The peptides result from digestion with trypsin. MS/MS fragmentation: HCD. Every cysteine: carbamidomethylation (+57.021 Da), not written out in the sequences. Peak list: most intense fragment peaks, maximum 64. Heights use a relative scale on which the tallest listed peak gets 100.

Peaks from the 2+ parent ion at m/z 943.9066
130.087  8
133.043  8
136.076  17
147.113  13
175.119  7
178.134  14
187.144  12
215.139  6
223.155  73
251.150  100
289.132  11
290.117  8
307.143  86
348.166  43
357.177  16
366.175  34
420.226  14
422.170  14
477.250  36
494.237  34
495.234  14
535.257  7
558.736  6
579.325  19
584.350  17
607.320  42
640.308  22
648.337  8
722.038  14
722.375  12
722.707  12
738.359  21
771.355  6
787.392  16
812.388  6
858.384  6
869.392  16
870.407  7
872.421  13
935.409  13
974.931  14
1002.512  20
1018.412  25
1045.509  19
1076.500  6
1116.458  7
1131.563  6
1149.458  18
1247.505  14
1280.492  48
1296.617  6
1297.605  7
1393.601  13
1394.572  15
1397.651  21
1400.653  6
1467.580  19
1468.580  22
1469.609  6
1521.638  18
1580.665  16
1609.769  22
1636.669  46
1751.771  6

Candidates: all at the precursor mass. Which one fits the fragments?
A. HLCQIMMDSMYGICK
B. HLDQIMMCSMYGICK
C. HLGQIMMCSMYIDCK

The answer is B, HLDQIMMCSMYGICK.

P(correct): 0.99
Labelled peaks:
  130.087 y1-NH3+
  133.043 immonium C(cam)
  136.076 immonium Y
  147.113 y1+
  223.155 a2+
  251.150 b2+
  289.132 y2-H2O+
  290.117 y2-NH3+
  307.143 y2+
  348.166 b3-H2O+
  357.177 internal LDQ
  366.175 b3+
  420.226 y3+
  477.250 y4+
  494.237 b4+
  558.736 b9++
  579.325 a5+
  607.320 b5+
  640.308 y5+
  738.359 b6+
  771.355 y6+
  858.384 y7+
  869.392 b7+
  935.409 parent-NH3++
  1018.412 y8+
  1116.458 b9+
  1149.458 y9+
  1247.505 b10+
  1280.492 y10+
  1393.601 y11+
  1467.580 b12+
  1468.580 b12+ isotope
  1521.638 y12+
  1580.665 b13+
  1636.669 y13+